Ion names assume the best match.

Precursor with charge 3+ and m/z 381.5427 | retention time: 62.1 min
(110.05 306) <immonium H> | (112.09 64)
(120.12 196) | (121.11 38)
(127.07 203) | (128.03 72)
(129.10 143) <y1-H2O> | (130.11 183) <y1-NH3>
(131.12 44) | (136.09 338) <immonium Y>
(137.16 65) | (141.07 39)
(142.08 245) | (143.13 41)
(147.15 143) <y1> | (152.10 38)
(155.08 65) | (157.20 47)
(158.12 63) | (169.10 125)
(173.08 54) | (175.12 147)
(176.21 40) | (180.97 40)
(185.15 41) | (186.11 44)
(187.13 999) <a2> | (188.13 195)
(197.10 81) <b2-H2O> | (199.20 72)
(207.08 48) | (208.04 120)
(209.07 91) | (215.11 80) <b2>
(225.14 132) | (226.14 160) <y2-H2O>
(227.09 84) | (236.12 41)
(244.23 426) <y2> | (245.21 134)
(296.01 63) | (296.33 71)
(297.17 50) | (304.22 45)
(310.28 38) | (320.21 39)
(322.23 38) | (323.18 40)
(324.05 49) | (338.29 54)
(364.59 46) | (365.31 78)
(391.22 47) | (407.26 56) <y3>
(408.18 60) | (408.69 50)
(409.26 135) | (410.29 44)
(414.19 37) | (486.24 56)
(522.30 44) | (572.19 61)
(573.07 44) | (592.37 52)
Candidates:
- DVLSHALYPK: 0.99
Formula: C53H83N13O15
Bonds covered: 4 of 9
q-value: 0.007
Protein: pyruvate carboxylase (AB1Y20_022075, A0AB34JG84)
Stretches of unproven order: D1-V2, L3-L7

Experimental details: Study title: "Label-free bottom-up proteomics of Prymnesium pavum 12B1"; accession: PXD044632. Taxon: Prymnesium parvum. Proteins were cut into peptides with trypsin. Acquired on Orbitrap Fusion with HCD. Low-resolution MS/MS; allow 0.5 m/z on fragment masses.